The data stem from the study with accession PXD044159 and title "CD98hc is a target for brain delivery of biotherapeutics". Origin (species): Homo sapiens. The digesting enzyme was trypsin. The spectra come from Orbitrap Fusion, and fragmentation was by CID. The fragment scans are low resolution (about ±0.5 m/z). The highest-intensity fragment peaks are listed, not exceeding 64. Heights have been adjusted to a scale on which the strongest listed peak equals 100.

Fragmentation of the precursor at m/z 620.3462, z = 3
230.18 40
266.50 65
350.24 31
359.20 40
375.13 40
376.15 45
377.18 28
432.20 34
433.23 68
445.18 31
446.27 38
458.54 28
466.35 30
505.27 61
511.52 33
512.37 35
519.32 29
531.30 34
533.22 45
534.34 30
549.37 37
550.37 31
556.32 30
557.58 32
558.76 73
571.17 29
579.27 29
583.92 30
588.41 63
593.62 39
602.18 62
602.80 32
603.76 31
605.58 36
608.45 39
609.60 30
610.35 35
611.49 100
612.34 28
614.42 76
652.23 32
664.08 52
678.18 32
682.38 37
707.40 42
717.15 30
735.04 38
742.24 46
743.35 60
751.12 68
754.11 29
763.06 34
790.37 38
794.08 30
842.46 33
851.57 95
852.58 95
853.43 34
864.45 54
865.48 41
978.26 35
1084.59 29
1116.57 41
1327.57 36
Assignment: (tmt)-ESSPIPSPTSDRK(tmt)
Conf.: 99%
Close rivals: nothing close
Modifications: a TMT 6/10/11-plex tag on the N-terminus and a TMT 6/10/11-plex tag on K13
Calculated monoisotopic mass: 1858.0202 Da
Backbone bonds with an ion: 6 of 12
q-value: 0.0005
Peak assignments:
ion	m/z
b1	359.20
y1	376.15
b2	446.27
y6-NH3++	458.54
a3	505.27
b3	533.22
y8++	558.76
precursor-H2O+++	614.42
y10++	664.08
y11++	707.40
b12++	742.24
b5	743.35
y12++	751.12
y8	1116.57
b11	1327.57